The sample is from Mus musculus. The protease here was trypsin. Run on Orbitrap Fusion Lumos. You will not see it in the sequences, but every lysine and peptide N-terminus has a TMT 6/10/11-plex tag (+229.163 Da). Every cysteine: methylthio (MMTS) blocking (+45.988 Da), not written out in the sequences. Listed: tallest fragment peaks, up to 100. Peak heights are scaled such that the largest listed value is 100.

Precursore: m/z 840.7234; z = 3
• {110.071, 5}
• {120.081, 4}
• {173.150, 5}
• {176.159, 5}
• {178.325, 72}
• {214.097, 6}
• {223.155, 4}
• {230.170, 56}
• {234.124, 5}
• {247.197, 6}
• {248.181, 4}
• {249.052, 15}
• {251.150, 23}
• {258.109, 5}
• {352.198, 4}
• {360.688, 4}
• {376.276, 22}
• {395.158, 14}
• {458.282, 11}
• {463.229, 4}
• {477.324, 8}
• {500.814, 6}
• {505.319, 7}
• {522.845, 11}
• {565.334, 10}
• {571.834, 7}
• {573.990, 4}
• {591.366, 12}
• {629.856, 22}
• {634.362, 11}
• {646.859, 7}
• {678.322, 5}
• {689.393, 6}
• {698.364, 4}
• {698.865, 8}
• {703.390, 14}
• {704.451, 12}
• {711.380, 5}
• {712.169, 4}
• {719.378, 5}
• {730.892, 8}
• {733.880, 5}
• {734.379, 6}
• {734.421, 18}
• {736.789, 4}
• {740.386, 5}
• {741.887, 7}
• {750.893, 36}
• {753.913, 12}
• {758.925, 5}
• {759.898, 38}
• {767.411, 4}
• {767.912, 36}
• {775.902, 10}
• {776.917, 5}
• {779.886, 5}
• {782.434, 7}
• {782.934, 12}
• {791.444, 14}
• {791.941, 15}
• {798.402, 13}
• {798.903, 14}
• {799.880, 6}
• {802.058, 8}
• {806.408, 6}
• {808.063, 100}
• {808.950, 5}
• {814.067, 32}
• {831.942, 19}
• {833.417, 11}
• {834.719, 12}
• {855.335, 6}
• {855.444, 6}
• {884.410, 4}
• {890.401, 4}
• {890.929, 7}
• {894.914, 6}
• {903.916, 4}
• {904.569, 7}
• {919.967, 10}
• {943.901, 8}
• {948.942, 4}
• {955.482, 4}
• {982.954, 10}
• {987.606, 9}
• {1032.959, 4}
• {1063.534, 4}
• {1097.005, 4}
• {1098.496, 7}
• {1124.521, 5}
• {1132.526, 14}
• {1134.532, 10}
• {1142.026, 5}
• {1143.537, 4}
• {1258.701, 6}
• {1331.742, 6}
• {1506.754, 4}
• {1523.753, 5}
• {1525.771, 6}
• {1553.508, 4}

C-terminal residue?
Residue: lysine (K).

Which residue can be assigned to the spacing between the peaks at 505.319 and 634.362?
gap=129.043; residue=glutamate (E); residue mass=129.043

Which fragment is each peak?
376.276 y1 +K, 505.319 y2 +E, 634.362 y3 +E, 806.408 y5 +GD, 646.859 y7++ +KE, 711.380 y8++ +E, 775.902 y9++ +E, 833.417 y10++ +D, 890.929 y11++ +D, 458.282 b2 +ID, 855.335 b5 +S(+79.97)DD, 943.901 b12++, 982.954 y13-H3PO4++, 894.914 b12-H3PO4++, 808.063 precursor-H3PO4+++, 834.719 precursor-H2O+++, 230.170 tag ion

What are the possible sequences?
- IDS(+79.97)DDDEEKEGDEEK - almost certain

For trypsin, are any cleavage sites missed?
After K9; 1 in total.